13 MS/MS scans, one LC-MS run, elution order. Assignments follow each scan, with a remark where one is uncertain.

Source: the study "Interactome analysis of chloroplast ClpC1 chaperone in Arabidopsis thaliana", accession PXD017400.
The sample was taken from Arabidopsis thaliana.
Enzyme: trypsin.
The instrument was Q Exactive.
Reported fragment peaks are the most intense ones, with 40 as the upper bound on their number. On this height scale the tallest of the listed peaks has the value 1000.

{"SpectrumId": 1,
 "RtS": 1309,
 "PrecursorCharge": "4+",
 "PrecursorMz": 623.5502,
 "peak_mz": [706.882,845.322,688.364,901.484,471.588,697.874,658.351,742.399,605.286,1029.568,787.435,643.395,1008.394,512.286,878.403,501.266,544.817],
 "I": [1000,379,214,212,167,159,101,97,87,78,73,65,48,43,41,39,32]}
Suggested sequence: DQKGGDEDYAPGTQKNVS[+27.9949]GEVIR
How sure: long shot, 35%
Competing matches: something unlisted (likely, 65%)
Neutral mass: 2490.172 Da
Explained peaks:
m/z 471.588: y13^3
m/z 512.286: int. PGTQK
m/z 658.351: y12^2
m/z 688.364: y6
m/z 697.874: y13-H2O^2
m/z 706.882: y13^2
m/z 742.399: y14^2
m/z 787.435: y7
m/z 845.322: b8
m/z 901.484: y8
m/z 1008.394: b9
m/z 1029.568: y9

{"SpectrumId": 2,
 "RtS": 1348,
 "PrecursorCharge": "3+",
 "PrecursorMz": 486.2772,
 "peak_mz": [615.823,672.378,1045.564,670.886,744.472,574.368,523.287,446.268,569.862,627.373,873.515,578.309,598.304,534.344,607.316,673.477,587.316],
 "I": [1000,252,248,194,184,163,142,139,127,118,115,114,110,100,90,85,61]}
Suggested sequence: IIGQD[+57.0215]EAVKAISR
How sure: likely, 65%
Competing matches: IIGQDE[+57.0215]AVKAISR (long shot, 10%); something unlisted (long shot, 25%)
The fragments leave the site open.
Neutral mass: 1455.810 Da
Explained peaks, taking the likeliest candidate:
m/z 446.268: y4
m/z 523.287: y9^2
m/z 574.368: y5
m/z 578.309: y10-H2O^2
m/z 587.316: y10^2
m/z 607.316: y11-NH3^2
m/z 615.823: y11^2
m/z 744.472: y7
m/z 873.515: y8
m/z 1045.564: y9

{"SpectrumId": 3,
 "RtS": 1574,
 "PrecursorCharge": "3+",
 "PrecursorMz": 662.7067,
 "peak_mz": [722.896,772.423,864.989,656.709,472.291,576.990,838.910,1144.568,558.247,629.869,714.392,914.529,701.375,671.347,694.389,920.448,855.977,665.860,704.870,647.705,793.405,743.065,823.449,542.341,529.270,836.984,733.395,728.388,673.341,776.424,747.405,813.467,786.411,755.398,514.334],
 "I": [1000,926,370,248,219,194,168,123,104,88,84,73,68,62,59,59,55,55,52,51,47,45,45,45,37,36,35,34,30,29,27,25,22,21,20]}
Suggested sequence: GTVK[+57.0215]VGETVDLVGLRETR
How sure: toss-up, 40%
Competing matches: something unlisted (toss-up, 60%)
Neutral mass: 1985.098 Da
Explained peaks:
m/z 472.291: y8^2
m/z 542.341: b5
m/z 629.869: y11^2
m/z 656.709: precursor-H2O^3
m/z 694.389: y12^2
m/z 714.392: y6-NH3
m/z 722.896: y13^2
m/z 728.388: b7
m/z 772.423: y14^2
m/z 813.467: y7-NH3
m/z 855.977: b16^2
m/z 864.989: y15^2
m/z 914.529: y16^2

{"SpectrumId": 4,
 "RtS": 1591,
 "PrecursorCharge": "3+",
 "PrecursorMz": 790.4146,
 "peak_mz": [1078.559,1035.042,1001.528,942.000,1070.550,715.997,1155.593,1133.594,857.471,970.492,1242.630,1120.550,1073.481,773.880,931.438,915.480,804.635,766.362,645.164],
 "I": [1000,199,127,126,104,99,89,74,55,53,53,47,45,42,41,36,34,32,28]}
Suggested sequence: NVSGEVIRWNNVSGPEK[+57.0215]IDAK
How sure: long shot, 20%
Competing matches: NVSGEVIRWNNVSGPE[+57.0215]KIDAK (long shot, 10%); NVSGEVIRWNNVSGPEKID[+57.0215]AK (long shot, 5%); something unlisted (likely, 65%)
The fragments leave the site open.
Neutral mass: 2368.222 Da
Explained peaks, taking the likeliest candidate:
m/z 857.471: y7
m/z 1001.528: y9
m/z 1035.042: y18^2
m/z 1078.559: y19^2
m/z 1155.593: b10

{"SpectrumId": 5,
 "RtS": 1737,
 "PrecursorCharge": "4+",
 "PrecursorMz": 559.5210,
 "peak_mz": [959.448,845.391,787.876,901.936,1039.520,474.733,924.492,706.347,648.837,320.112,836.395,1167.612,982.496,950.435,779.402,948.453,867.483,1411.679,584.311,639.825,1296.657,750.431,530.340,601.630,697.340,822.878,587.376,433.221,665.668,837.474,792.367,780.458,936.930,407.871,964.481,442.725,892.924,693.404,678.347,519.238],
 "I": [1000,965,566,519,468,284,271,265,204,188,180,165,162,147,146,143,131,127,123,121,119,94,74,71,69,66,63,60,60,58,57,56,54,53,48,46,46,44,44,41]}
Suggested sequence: IGFDLDYDEK[+57.0215]DSSYNRIK
How sure: toss-up, 55%
Competing matches: IGFDLDYDEKD[+57.0215]SSYNRIK (long shot, 5%); something unlisted (toss-up, 40%)
The fragments leave the site open.
Neutral mass: 2234.055 Da
Explained peaks, taking the likeliest candidate:
m/z 530.340: y4
m/z 584.311: y9^2
m/z 601.630: y14^3
m/z 639.825: y10-H2O^2
m/z 648.837: y10^2
m/z 693.404: y5
m/z 697.340: y11-H2O^2
m/z 706.347: y11^2
m/z 787.876: y12^2
m/z 836.395: y13-H2O^2
m/z 845.391: y13^2
m/z 867.483: y7
m/z 892.924: y14-H2O^2
m/z 901.936: y14^2
m/z 950.435: y15-H2O^2
m/z 959.448: y15^2
m/z 964.481: y8-H2O
m/z 982.496: y8
m/z 1167.612: y9
m/z 1296.657: y10
m/z 1411.679: y11

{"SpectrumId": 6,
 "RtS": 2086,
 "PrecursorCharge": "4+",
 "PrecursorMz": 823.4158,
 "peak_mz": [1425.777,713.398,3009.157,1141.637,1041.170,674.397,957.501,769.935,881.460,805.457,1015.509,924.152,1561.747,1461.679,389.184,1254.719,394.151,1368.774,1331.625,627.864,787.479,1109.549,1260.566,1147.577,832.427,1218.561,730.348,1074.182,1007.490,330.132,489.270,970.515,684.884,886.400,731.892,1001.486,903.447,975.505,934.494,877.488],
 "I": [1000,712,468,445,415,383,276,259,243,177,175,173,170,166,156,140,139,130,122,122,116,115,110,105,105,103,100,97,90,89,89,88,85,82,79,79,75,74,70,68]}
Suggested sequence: GC[+57.0215]GFVQFANRQSAEEAIGNLN[-17.0265]GTVIGKNTVR
How sure: long shot, 35%
Competing matches: something unlisted (likely, 65%)
Neutral mass: 3289.634 Da
Explained peaks:
m/z 330.132: int. AEE
m/z 489.270: y4
m/z 627.864: y12^2
m/z 674.397: y6
m/z 684.884: y13^2
m/z 713.398: y14^2
m/z 769.935: y15^2
m/z 787.479: y7
m/z 805.457: y16^2
m/z 832.427: y24^3
m/z 881.460: y25^3
m/z 924.152: y26^3
m/z 934.494: y18^2
m/z 1141.637: y11
m/z 1254.719: y12
m/z 1368.774: y13
m/z 1425.777: y14

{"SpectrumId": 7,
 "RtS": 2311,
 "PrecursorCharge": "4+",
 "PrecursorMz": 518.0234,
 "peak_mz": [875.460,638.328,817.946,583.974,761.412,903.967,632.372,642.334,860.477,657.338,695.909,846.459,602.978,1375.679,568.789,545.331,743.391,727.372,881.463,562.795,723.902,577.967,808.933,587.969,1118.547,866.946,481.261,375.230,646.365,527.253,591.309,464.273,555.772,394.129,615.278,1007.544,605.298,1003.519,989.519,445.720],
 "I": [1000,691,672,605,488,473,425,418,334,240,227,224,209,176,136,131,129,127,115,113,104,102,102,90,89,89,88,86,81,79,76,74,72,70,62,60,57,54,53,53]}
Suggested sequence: VYDDE[+57.0215]VRKFVESLGVEK
How sure: long shot, 25%
Competing matches: VYDD[+57.0215]EVRKFVESLGVEK (long shot, 20%); VYD[+57.0215]DEVRKFVESLGVEK (long shot, 20%); something unlisted (long shot, 35%)
The fragments leave the site open.
Neutral mass: 2068.064 Da
Explained peaks, taking the likeliest candidate:
m/z 375.230: y3
m/z 394.129: int. YDD
m/z 464.273: y12^3
m/z 545.331: y5
m/z 602.978: y15^3
m/z 605.298: b9^2
m/z 632.372: y6
m/z 646.365: y11^2
m/z 657.338: y16^3
m/z 695.909: y12^2
m/z 743.391: y7-H2O
m/z 761.412: y7
m/z 846.459: y14^2
m/z 860.477: y8
m/z 903.967: y15^2
m/z 989.519: y9-H2O
m/z 1007.544: y9

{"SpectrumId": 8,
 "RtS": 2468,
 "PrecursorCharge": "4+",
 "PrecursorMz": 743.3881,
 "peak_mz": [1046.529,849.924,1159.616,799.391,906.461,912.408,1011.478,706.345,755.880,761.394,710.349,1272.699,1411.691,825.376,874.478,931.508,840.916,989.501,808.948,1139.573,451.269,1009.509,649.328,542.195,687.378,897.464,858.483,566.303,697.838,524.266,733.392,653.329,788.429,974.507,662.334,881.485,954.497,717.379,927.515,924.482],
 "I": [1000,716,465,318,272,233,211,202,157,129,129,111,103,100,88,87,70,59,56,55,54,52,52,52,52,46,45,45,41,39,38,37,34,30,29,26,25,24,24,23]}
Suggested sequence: DGYGRLVLGDIITSVNGTKVSN[+0.9840]GSDLYR
How sure: near certain, 99%
Competing matches: n/a
Modified residues: deamidation on N22
Precursor mass error: +4.7 ppm
Neutral mass: 2969.523 Da
Explained peaks:
m/z 451.269: y3
m/z 649.328: y12^2
m/z 653.329: y5
m/z 662.334: b6
m/z 687.378: b13^2
m/z 697.838: y13-NH3^2
m/z 706.345: y13^2
m/z 710.349: y6
m/z 755.880: y14^2
m/z 761.394: b7
m/z 799.391: y15^2
m/z 825.376: y7
m/z 840.916: y16-H2O^2
m/z 849.924: y16^2
m/z 874.478: b8
m/z 897.464: y17-H2O^2
m/z 906.461: y17^2
m/z 912.408: y8
m/z 931.508: b9
m/z 954.497: y18-NH3^2
m/z 1011.478: y9
m/z 1046.529: b10
m/z 1139.573: y10
m/z 1159.616: b11
m/z 1272.699: b12
m/z 1411.691: y13

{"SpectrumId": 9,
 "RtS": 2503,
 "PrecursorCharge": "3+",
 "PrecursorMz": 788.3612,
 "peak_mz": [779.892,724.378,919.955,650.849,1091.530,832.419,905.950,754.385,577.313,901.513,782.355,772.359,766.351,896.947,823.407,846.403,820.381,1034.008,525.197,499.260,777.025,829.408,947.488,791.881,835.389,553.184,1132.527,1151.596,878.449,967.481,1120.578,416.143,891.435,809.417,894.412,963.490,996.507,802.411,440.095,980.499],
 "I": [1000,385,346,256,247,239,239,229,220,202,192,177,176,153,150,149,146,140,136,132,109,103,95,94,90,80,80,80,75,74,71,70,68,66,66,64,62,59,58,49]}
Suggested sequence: NADDIFSEFFGVSRPSGPSGPR with an aluminium ion in place of three protons (+23.958 Da) (unlocalised)
How sure: toss-up, 40%
Competing matches: something unlisted (toss-up, 60%)
Neutral mass: 2362.062 Da
Explained peaks:
m/z 440.095: b4
m/z 499.260: y10^2
m/z 553.184: b5
m/z 577.313: y12^2
m/z 650.849: y13^2
m/z 724.378: y14^2
m/z 754.385: y8
m/z 779.892: y15-H2O^2
m/z 782.355: precursor-H2O^3
m/z 823.407: y16-H2O^2
m/z 832.419: y16^2
m/z 896.947: y17-H2O^2
m/z 905.950: y17^2
m/z 980.499: y10-NH3

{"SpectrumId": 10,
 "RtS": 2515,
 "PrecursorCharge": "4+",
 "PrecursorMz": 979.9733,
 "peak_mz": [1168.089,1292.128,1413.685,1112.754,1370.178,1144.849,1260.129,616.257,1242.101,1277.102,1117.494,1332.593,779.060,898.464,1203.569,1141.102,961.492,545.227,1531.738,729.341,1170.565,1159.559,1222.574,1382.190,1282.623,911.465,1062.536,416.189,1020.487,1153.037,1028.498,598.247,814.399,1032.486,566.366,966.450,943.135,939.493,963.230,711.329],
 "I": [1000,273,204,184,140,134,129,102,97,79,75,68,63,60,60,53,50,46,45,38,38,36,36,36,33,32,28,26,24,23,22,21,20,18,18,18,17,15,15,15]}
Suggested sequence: [+57.0215]-SAAEEALQSFSGVTM[+15.9949]PNAEQPFRLNWASFSTGEKR
How sure: long shot, 20%
Competing matches: SAAE[+57.0215]EALQSFSGVTM[+15.9949]PNAEQPFRLNWASFSTGEKR (long shot, 10%); SAAEE[+57.0215]ALQSFSGVTM[+15.9949]PNAEQPFRLNWASFSTGEKR (long shot, 10%); something unlisted (toss-up, 60%)
The fragments leave the site open.
Neutral mass: 3915.864 Da
Explained peaks, taking the likeliest candidate:
m/z 545.227: b5
m/z 598.247: b6-H2O
m/z 616.257: b6
m/z 711.329: b7-H2O
m/z 729.341: b7
m/z 779.060: y20^3
m/z 898.464: y15^2
m/z 911.465: y8
m/z 1062.536: y18^2
m/z 1159.559: y20-NH3^2
m/z 1168.089: y20^2
m/z 1260.129: y22-CH4SO^2
m/z 1282.623: y11
m/z 1292.128: y22^2
m/z 1370.178: y24^2
m/z 1413.685: y25^2

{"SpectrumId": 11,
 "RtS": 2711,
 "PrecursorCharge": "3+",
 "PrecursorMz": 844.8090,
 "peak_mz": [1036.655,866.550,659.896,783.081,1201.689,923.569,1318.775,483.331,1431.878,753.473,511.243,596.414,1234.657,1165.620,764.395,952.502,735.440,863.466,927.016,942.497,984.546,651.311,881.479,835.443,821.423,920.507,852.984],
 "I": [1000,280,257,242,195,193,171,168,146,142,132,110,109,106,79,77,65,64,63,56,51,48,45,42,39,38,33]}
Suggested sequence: AGQLALKALGLPNAIDGTLVGNLSPE
How sure: very likely, 90%
Competing matches: n/a
Modified residues: none
Precursor mass error: +3.7 ppm
Neutral mass: 2531.405 Da
Peptide ends: one end was not made by the enzyme
Explained peaks:
m/z 659.896: b14^2
m/z 735.440: b8-H2O
m/z 753.473: b8
m/z 852.984: b18^2
m/z 866.550: b9
m/z 923.569: b10
m/z 1036.655: b11
m/z 1318.775: b14
m/z 1431.878: b15

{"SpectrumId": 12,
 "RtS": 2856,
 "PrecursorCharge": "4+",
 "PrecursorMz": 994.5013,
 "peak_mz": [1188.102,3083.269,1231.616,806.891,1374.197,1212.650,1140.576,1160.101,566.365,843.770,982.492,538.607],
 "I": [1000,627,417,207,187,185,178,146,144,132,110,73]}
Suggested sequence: AVENGPDLSVFVGDLSPDVTDVLLHE[+57.0215]TFSDRYPSVK
How sure: long shot, 10%
Competing matches: AVENGPDLSVFVGDLSPDVTDVLLH[+57.0215]ETFSDRYPSVK (long shot, 5%); AVENGPDLSVFVGDLSPDVTDVLLHETFSD[+57.0215]RYPSVK (long shot, 5%); AVENGPDLSVFVGDLSPDVTD[+57.0215]VLLHETFSDRYPSVK (long shot, 5%); something unlisted (likely, 75%)
The fragments leave the site open.
Neutral mass: 3973.976 Da
Explained peaks, taking the likeliest candidate:
m/z 982.492: b10
m/z 1188.102: y20^2
m/z 1231.616: y21^2
m/z 1374.197: y24^2

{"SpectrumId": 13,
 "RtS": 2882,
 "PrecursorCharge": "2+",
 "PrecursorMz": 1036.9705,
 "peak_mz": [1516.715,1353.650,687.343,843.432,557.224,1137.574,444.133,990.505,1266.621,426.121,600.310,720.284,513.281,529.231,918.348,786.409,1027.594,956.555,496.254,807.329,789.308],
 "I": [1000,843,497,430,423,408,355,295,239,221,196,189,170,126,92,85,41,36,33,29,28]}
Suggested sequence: [+27.9949]-NADDIYSEFFGVSSPSGPR
How sure: very likely, 85%
Competing matches: something unlisted (long shot, 15%)
Modified residues: formylation on the N-terminus
Precursor mass error: +6.8 ppm
Neutral mass: 2071.926 Da
Explained peaks:
m/z 426.121: b4-H2O
m/z 444.133: b4
m/z 496.254: y5-NH3
m/z 513.281: y5
m/z 529.231: a5
m/z 557.224: b5
m/z 600.310: y6
m/z 687.343: y7
m/z 720.284: b6
m/z 786.409: y8
m/z 789.308: b7-H2O
m/z 807.329: b7
m/z 843.432: y9
m/z 918.348: b8-H2O
m/z 990.505: y10
m/z 1137.574: y11
m/z 1266.621: y12
m/z 1353.650: y13
m/z 1516.715: y14